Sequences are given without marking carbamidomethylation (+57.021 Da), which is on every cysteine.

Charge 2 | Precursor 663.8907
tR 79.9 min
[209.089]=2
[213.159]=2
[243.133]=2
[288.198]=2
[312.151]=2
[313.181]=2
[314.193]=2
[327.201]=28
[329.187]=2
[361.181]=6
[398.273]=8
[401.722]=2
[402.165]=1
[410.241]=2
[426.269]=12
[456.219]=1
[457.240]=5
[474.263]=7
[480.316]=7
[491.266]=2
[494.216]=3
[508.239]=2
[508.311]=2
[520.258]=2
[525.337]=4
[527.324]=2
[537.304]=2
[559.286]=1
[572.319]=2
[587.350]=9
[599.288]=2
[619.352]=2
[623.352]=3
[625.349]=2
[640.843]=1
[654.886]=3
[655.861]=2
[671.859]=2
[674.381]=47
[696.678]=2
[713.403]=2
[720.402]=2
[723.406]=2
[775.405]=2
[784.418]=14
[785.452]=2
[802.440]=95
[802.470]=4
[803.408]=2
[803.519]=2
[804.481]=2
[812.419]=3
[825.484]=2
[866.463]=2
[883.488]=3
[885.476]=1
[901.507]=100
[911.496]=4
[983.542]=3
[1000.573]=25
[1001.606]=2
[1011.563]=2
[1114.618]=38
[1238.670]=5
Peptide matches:
1) VLNVVQSILEGR | weak
2) VINVVQSILEGR | weak
The I/L forms fit the peaks equally well.
Neutral mass: 1325.767 Da
Fragment assignments, taking the likeliest candidate: 901.507 y8, 802.440 y7, 674.381 y6, 1114.618 y10, 327.201 b3, 1000.573 y9, 784.418 y7-H2O, 426.269 b4, 587.350 y5, 398.273 a4, 474.263 y4, 361.181 y3, 457.240 y4-NH3, 525.337 b5, 883.488 y8-H2O, 983.542 y9-NH3, 654.886 p-H2O++, 243.133 internal-LE, 401.722 y7++, 508.311 b5-NH3, 723.406 b7-NH3, 213.159 b2

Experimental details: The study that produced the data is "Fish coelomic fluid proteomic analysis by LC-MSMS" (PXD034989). Protease for the digest: trypsin. Instrument of acquisition: timsTOF Pro.